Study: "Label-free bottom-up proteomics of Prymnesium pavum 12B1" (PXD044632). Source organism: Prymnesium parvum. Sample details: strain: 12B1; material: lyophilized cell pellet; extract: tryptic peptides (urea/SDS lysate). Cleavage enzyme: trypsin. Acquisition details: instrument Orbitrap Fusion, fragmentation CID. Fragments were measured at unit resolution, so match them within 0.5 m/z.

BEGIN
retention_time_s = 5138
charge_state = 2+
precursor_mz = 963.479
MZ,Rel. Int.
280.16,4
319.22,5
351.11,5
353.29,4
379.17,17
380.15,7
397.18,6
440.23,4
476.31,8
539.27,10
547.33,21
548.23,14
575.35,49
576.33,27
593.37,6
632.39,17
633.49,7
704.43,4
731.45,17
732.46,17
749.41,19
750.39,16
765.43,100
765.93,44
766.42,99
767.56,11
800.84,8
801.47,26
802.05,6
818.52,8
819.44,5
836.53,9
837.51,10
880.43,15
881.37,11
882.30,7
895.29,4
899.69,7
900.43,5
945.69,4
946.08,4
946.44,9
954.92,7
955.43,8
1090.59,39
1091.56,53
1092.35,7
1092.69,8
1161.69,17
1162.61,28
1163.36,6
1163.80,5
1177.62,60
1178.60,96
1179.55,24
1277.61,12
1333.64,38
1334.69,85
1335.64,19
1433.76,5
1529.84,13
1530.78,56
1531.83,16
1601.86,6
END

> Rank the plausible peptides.
#1 EPVAPVGVSPLDPEGYSGR - 99%

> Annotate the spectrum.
{"319.22": "y3", "539.27": "y5", "765.43": "y7", "880.43": "y8", "1090.59": "y10", "1177.62": "y11", "1333.64": "y13", "1529.84": "y15", "397.18": "b4", "593.37": "b6", "749.41": "b8", "836.53": "b9", "1161.69": "b12", "379.17": "b4-H2O", "476.31": "b5-H2O", "575.35": "b6-H2O", "632.39": "b7-H2O", "731.45": "b8-H2O", "818.52": "b9-H2O", "633.49": "b7-H2O isotope", "819.44": "b9-H2O isotope", "881.37": "y8 isotope"}

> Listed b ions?
b4, b6, b8, b9 and b12.

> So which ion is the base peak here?
It is y7 at m/z 765.43: the last 7 residues (PEGYSGR), charge 1+.